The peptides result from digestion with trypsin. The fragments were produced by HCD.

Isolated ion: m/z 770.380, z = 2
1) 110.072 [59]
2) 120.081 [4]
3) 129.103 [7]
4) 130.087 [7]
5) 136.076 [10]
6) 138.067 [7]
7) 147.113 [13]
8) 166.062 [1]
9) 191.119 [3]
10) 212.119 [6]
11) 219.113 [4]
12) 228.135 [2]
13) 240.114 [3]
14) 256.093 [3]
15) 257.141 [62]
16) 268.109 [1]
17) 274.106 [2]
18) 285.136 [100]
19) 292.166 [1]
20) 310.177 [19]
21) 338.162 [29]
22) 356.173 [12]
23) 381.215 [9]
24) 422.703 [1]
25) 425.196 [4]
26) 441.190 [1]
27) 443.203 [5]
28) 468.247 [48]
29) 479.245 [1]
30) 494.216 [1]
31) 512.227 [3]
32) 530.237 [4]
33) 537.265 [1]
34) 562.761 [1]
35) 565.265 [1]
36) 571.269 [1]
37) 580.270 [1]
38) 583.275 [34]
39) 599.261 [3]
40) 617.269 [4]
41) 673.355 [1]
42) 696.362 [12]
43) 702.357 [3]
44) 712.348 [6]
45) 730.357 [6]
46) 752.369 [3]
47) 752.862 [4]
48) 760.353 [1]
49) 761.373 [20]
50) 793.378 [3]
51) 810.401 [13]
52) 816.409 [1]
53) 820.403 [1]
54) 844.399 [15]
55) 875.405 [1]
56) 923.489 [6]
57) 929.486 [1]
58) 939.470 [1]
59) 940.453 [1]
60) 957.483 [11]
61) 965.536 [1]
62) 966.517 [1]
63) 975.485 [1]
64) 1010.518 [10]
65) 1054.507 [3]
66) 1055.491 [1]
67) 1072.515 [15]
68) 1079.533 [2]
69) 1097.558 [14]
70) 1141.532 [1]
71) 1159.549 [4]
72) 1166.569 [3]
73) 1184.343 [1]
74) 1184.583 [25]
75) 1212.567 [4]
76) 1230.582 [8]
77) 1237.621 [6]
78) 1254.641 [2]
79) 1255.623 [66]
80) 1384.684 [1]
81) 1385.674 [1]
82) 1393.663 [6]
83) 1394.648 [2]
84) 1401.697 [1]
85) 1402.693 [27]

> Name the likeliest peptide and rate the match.
HFASSSLNLN(+0.98)SAYK - 99%

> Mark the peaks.
285.136,b2
1255.623,y12
257.141,a2
110.072,Imm-H
468.247,y4
583.275,y5
338.162,b3-H2O
1402.693,y13
1184.583,y11
761.373,precursor-H2O^2+
310.177,y2
844.399,b8
1072.515,b10
1097.558,y10
147.113,y1
810.401,y7
356.173,b3
696.362,y6
957.483,b9
136.076,Imm-Y
1010.518,y9
381.215,y3
1230.582,b12
129.103,y1-H2O
130.087,y1-NH3
712.348,b7-H2O
1237.621,y12-H2O
730.357,b7
923.489,y8
443.203,b4
120.081,Imm-F
425.196,b4-H2O
219.113,internal FA
617.269,b6
1212.567,b12-H2O
530.237,b5
1159.549,b11
256.093,internal N(+0.98)SA-H2O
512.227,b5-H2O
702.357,a7
1054.507,b10-H2O
599.261,b6-H2O
793.378,y7-NH3
1166.569,y11-H2O
191.119,internal FA-CO
1079.533,y10-H2O
274.106,internal N(+0.98)SA
228.135,internal LN
565.265,y5-H2O
292.166,y2-H2O
1385.674,y13-NH3
479.245,b9^2+
571.269,b11-H2O^2+
816.409,a8
929.486,a9
1055.491,b10-NH3
422.703,b8^2+
940.453,b9-NH3
1384.684,y13-H2O
580.270,b11^2+
1141.532,b11-H2O
939.470,b9-H2O

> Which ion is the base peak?
m/z 285.136 is identified as b2, representing the first 2 residues (HF), charge 1+.

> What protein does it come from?
Nocturnin (NOCT, Q9UK39), residues 336 to 349.

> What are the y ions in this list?
y1, y2, y3, y4, y5, y6, y7, y8, y9, y10, y11, y12 and y13.